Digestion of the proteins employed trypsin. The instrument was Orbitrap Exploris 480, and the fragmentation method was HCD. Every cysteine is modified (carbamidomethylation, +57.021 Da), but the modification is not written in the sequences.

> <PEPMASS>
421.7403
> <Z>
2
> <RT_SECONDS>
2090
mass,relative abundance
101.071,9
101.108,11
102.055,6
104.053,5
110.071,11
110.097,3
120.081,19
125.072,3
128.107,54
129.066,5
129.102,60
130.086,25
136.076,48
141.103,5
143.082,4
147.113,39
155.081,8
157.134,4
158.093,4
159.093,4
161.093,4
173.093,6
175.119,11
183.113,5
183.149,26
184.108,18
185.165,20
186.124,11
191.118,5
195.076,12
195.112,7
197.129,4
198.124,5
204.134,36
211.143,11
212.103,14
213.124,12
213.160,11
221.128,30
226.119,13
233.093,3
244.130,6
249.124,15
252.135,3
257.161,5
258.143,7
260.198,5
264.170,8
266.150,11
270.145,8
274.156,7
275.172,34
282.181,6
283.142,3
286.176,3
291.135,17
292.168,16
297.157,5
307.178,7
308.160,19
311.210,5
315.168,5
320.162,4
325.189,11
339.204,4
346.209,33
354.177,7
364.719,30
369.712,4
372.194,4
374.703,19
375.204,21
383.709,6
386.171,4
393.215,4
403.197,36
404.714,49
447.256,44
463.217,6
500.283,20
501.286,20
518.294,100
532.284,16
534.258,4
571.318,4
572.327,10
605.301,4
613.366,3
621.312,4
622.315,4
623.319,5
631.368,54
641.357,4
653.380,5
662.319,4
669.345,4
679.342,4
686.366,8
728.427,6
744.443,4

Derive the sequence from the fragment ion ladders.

The 2+ precursor ion, m/z 421.7403, has neutral mass 841.466 Da.

y series (read from the C-terminus; start 19.018, water plus a proton):
y1 147.113: +128.095 = K
y2 204.134: +57.021 = G
y3 275.172: +71.038 = A
y4 346.209: +71.037 = A
y5 447.256: +101.047 = T
y6 518.294: +71.038 = A
y8 728.427: +210.133 = a gap that could be L/I + P
What is left from the last y ion to MH+: 114.05 = N

Starting from a proton (1.007), the b series reads from the N-terminus:
b2 212.103: +211.096 = a gap that could be N + P
b3 325.189: +113.086 = L/I

b 212.103 plus y 728.427 differs from the neutral mass plus two protons by 97.05 = P

NPLATAAGK is the matched peptide, and its calculated mass is 841.466 Da. The ladders do not distinguish L from I.

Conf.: firm, 99%
Ions assigned:
101.108	imm. K
129.102	y1-H2O+
130.086	y1-NH3+
147.113	y1+
184.108	a2+
186.124	y2-H2O+
195.076	b2-NH3+
204.134	y2+
212.103	b2+
226.119	internal ATA-H2O
244.130	internal ATA
257.161	y3-H2O+
258.143	y3-NH3+
275.172	y3+
282.181	internal PLA
286.176	internal LAT
307.178	b3-H2O+
308.160	b3-NH3+
315.168	internal ATAA
325.189	b3+
346.209	y4+
364.719	y8++
447.256	y5+
500.283	y6-H2O+
518.294	y6+
613.366	y7-H2O+
622.315	b7-NH3+
679.342	b8-NH3+
728.427	y8+